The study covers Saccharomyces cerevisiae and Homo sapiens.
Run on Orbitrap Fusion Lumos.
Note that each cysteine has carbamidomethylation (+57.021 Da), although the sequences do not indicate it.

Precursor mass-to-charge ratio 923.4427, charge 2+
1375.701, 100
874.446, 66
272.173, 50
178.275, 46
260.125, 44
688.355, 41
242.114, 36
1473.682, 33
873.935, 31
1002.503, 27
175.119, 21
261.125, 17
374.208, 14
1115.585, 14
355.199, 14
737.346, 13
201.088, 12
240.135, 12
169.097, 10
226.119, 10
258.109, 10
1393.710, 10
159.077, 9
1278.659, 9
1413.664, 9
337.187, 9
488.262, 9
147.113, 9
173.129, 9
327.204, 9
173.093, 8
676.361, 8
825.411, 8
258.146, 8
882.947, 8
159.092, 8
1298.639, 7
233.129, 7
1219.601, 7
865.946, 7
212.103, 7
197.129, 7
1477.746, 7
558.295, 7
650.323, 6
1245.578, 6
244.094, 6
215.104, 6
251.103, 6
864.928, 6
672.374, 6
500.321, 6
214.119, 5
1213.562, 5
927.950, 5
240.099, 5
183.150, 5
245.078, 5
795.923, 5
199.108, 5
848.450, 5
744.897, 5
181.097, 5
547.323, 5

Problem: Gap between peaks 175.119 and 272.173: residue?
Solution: The gap comes to 97.054. The residue that fits is proline (P), residue mass 97.053.

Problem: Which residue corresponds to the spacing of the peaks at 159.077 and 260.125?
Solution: The residue mass of threonine (T) is 101.048, which matches the gap of 101.048.

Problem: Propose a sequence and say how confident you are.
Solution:
* SATLPYIKQEEFS(+79.97)PR	very high, 99%

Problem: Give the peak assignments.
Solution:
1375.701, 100 y(11)-H3PO4
874.446, 66 ?
272.173, 50 y(2)
178.275, 46 ?
260.125, 44 b(3)
688.355, 41 y(11)-H3PO4^2
242.114, 36 b(3)-H2O
1473.682, 33 y(11)
873.935, 31 ?
1002.503, 27 y(8)-H3PO4
175.119, 21 y(1)
261.125, 17 PY internal
374.208, 14 LPY internal
1115.585, 14 y(9)-H3PO4
355.199, 14 b(4)-H2O
737.346, 13 y(11)^2
201.088, 12 ?
240.135, 12 ?
169.097, 10 ?
226.119, 10 ?
258.109, 10 QE internal
1393.710, 10 ?
159.077, 9 b(2)
1278.659, 9 y(10)-H3PO4
1413.664, 9 ?
337.187, 9 ?
488.262, 9 y(4)-H3PO4
147.113, 9 ?
173.129, 9 ?
327.204, 9 ?
173.093, 8 AT internal
676.361, 8 ?
825.411, 8 ?
258.146, 8 ?
882.947, 8 ?
159.092, 8 ?
1298.639, 7 ?
233.129, 7 PY-CO internal
1219.601, 7 ?
865.946, 7 ?
212.103, 7 ?
197.129, 7 ?
1477.746, 7 ?
558.295, 7 y(9)-H3PO4^2
650.323, 6 ?
1245.578, 6 ?
244.094, 6 ?
215.104, 6 ?
251.103, 6 ?
864.928, 6 ?
672.374, 6 ?
500.321, 6 ?
214.119, 5 ?
1213.562, 5 y(9)
927.950, 5 ?
240.099, 5 QE-H2O internal
183.150, 5 ?
245.078, 5 ?
795.923, 5 ?
199.108, 5 ?
848.450, 5 ?
744.897, 5 y(12)-H3PO4^2
181.097, 5 ?
547.323, 5 ?

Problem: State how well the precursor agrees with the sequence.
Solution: Using the theoretical m/z of 923.4428, one obtains an error of -0.1 ppm.